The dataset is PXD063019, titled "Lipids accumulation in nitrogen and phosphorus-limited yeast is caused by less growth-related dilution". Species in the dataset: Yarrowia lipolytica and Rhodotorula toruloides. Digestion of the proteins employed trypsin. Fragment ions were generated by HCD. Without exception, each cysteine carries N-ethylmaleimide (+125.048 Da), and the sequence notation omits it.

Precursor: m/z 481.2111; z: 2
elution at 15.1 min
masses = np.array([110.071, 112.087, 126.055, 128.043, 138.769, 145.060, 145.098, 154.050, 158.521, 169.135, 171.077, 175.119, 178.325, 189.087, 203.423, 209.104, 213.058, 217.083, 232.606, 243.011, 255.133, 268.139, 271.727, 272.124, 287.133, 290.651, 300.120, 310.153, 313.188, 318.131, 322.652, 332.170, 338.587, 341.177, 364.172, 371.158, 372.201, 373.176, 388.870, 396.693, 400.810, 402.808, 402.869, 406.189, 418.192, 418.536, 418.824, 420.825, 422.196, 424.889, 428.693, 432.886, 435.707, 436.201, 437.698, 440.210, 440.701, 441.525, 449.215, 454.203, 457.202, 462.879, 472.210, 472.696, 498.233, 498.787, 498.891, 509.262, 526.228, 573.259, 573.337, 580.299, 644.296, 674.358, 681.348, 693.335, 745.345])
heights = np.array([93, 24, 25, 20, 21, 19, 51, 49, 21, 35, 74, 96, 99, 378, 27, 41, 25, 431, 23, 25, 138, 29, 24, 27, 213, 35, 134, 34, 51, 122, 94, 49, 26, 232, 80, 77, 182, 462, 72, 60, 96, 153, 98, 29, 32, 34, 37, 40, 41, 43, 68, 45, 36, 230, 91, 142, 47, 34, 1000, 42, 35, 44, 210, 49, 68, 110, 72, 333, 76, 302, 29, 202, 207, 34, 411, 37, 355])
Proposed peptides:
  SETAHNM(ox)R (confident)
Modified residues: oxidation on M7
Formula: C36H60N14O15S
Calculated monoisotopic mass: 960.4083 Da
Intensity explained: 75%
Cleavages seen: 6 of 7
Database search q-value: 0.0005
Observed mass: 960.408 Da
Cleavage: one end was not made by the enzyme
Explained peaks: 110.071 imm. H | 112.087 imm. R-17 | 175.119 y1 | 189.087 a2 | 209.104 internal-AH | 217.083 b2 | 255.133 y4-64^2 | 287.133 y4^2 | 290.651 y5-64^2 | 300.120 b3-18 | 310.153 internal-TAH | 318.131 b3 | 322.652 y5^2 | 341.177 y6-64^2 | 364.172 y6-18^2 | 371.158 b4-18 | 372.201 y3-64 | 373.176 y6^2 | 428.693 y7-18^2 | 436.201 y3 | 437.698 y7^2 | 449.215 p-64^2 | 472.210 p-18^2 | 472.696 p-17^2 | 498.233 a5 | 509.262 y4-64 | 526.228 b5 | 573.259 y4 | 580.299 y5-64 | 644.296 y5 | 681.348 y6-64 | 745.345 y6